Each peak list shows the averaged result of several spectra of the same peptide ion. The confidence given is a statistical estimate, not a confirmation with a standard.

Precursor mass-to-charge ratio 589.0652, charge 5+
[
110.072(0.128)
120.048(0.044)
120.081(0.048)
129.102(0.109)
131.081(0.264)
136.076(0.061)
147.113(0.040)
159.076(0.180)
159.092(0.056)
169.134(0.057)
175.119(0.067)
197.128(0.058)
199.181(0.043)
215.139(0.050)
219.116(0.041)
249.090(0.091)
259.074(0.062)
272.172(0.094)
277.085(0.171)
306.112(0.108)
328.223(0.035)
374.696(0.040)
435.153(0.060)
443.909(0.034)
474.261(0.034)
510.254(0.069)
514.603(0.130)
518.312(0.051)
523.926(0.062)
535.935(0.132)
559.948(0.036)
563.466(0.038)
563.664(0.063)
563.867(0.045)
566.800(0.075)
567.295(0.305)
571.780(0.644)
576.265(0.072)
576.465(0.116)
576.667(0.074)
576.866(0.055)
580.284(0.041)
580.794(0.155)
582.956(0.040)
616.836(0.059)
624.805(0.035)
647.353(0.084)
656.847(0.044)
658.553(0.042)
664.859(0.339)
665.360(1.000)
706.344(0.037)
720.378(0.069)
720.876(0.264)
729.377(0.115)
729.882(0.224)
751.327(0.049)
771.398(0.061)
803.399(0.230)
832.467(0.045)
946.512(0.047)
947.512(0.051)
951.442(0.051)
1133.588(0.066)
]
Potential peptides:
* M(+15.99)VDFHGWM(+15.99)M(+15.99)PLHYGSQIDEHHAVR (tentative)
Identified fragments: 110.072 imm(H), 120.048 a1, 120.081 imm(F), 136.076 imm(Y), 159.092 imm(W), 175.119 y1, 219.116 a2, 374.696 y6^2, 576.265 prec-CH4SO^5, 576.465 prec-CH4SO^5 13C, 576.667 prec-CH4SO^5 13C2, 576.866 prec-CH4SO^5 13C3, 624.805 y11^2, 706.344 y12^2

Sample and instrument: Sample source (organism): Escherichia coli. Fragmented by HCD.